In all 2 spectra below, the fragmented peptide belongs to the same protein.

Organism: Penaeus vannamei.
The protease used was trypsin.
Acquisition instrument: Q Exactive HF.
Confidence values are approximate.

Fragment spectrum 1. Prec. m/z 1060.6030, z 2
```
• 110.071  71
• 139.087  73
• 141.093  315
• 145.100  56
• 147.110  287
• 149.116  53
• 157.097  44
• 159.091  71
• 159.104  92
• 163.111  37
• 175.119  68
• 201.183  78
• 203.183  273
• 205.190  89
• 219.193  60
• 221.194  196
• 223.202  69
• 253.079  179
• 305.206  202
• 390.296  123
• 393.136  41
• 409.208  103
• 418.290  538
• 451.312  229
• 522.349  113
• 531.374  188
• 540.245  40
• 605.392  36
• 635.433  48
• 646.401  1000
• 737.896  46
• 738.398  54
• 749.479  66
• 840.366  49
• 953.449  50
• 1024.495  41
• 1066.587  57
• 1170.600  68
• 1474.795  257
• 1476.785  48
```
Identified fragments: [(451.312, "y(1)"), (522.349, "y(2)"), (635.433, "y(3)"), (749.479, "y(4)"), (1066.587, "y(6)"), (1474.795, "y(10)"), (737.896, "y(10)++"), (418.290, "b(1)"), (531.374, "b(2)"), (646.401, "b(3)"), (390.296, "a(1)"), (540.245, "int PPVDM"), (159.091, "W immonium"), (738.398, "y(10)++ 13C")]
Top hit: [iTRAQ8plex]-ILDPPVDMWNLAK[iTRAQ8plex] (prob. 99%)

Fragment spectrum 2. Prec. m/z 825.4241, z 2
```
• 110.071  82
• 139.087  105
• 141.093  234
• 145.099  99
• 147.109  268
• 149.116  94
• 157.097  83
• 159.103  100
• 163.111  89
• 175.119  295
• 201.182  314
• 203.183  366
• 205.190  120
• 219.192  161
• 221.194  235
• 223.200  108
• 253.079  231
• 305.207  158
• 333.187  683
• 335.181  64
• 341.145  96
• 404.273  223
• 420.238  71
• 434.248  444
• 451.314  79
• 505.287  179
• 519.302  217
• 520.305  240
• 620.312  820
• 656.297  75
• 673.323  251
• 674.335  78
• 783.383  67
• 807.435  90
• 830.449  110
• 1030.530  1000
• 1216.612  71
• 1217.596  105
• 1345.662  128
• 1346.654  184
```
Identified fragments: [(175.119, "y(1)"), (333.187, "y(3)"), (673.323, "y(7)"), (1030.530, "y(10)"), (1216.612, "y(12)"), (434.248, "b(1)"), (505.287, "b(2)"), (620.312, "b(3)"), (830.449, "b(5)"), (656.297, "y(7)-NH3"), (341.145, "int PGAD")]
Top hit: [iTRAQ8plex]-EADPLFPGADGTR (prob. 99%)

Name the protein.
Variable lymphocyte receptor C (C7M84_002343, A0A423TR60).

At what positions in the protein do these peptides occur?
EADPLFPGADGTR (369-381), ILDPPVDMWNLAK (463-475).

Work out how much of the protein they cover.
26 of the 652 residues, or 4%.